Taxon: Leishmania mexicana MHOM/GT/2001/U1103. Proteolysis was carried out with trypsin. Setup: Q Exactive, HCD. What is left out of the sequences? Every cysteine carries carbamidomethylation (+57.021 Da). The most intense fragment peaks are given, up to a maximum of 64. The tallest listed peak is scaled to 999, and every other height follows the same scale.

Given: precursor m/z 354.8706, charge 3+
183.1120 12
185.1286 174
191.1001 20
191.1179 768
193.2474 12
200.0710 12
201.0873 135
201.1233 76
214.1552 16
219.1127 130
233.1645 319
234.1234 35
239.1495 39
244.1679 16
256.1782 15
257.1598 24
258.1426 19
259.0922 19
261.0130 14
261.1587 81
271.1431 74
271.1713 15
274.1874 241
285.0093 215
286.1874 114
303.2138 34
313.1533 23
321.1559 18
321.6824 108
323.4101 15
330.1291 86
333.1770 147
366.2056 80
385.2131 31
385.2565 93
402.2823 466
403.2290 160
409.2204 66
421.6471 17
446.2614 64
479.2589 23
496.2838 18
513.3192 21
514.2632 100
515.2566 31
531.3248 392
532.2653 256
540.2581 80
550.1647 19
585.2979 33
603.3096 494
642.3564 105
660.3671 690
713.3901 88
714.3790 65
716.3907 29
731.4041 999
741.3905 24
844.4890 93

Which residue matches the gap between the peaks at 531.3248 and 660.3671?
The distance between the peaks is 129.0423, which fits the residue mass of glutamate (E), 129.0426.

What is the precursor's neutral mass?
Subtract 1.00728 from the m/z and multiply the result by 3: 1061.590 Da.

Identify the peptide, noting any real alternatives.
  AFLAEEVRK (confidence 0.99)

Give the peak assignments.
LA internal (185.1286) | a2 (191.1179) | AE internal (201.0873) | b2 (219.1127) | FL-CO internal (233.1645) | VR internal (256.1782) | y4-H2O 2+ (257.1598) | EE internal (259.0922) | FL internal (261.1587) | y2-NH3 (286.1874) | y2 (303.2138) | y5-H2O 2+ (321.6824) | AEE internal (330.1291) | y6 2+ (366.2056) | y3-NH3 (385.2565) | y3 (402.2823) | y8 2+ (496.2838) | y4-H2O (513.3192) | b5-H2O (514.2632) | y4 (531.3248) | y5-H2O (642.3564) | y5 (660.3671) | y6-H2O (713.3901) | y6-NH3 (714.3790) | y6 (731.4041) | y7 (844.4890)

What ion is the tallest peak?
The ion y6 gives the peak at m/z 731.4041; it corresponds to the last 6 residues (AEEVRK), charge 1+.

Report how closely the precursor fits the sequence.
Taking 354.8696 as the calculated m/z, the error equals +2.8 ppm.